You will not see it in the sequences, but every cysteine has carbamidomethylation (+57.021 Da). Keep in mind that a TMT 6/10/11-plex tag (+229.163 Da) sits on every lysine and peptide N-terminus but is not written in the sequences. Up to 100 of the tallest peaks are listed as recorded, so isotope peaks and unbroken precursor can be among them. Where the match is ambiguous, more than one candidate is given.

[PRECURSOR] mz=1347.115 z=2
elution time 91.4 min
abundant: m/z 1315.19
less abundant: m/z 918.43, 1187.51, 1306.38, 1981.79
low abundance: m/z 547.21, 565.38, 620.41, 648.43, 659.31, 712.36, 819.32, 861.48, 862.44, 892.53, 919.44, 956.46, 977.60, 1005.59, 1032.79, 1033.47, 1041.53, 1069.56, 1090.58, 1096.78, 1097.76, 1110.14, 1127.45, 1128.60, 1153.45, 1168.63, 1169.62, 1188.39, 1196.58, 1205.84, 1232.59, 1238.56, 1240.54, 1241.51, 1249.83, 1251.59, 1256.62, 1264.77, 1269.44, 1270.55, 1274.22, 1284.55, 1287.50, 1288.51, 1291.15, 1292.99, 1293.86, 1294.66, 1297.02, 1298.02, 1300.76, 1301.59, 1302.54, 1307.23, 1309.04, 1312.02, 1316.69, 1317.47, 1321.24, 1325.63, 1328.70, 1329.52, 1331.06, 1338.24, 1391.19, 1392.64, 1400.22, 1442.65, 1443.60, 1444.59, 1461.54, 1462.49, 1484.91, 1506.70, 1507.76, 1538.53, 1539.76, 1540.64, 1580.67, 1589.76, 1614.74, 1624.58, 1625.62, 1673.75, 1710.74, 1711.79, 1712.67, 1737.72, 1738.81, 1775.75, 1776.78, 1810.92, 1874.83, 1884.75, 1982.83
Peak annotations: 918.43 y7; 1187.51 y10; 1301.59 y11; 1461.54 y12; 1624.58 y13; 1737.72 y14; 1981.79 y16; 1506.70 b10; 1775.75 b13; 919.44 y7 isotope; 1188.39 y10 isotope; 1302.54 y11 isotope; 1462.49 y12 isotope; 1507.76 b10 isotope; 1625.62 y13 isotope; 1738.81 y14 isotope; 1776.78 b13 isotope; 1982.83 y16 isotope
Peptide call: FSTM[Oxidation]PFLYCNPGDVCYYASR
Estimated probability: 0.90
Mods: oxidation on M4 | Monoisotopic mass: 2692.1963 Da | Explained intensity: 22% | Bond coverage: 7 of 19 | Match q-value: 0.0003 | Neutral mass: 2692.215 Da | Residues the ladder does not order: F1-M4, P5-F6, P11-D13, V14-R20

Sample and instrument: The sample was sourced from Homo sapiens. Experimental condition: material: formalin-fixed paraffin-embedded tumour tissue; clinical group: soft tissue sarcoma; mixed: 10 sarcoma patient samples plus pooled reference; fraction: high-pH fraction 04. Proteins were cut into peptides with trypsin. The fragmentation method was CID, and the measurements were made on Orbitrap Fusion Lumos. Fragments were measured at unit resolution, so match them within 0.5 m/z.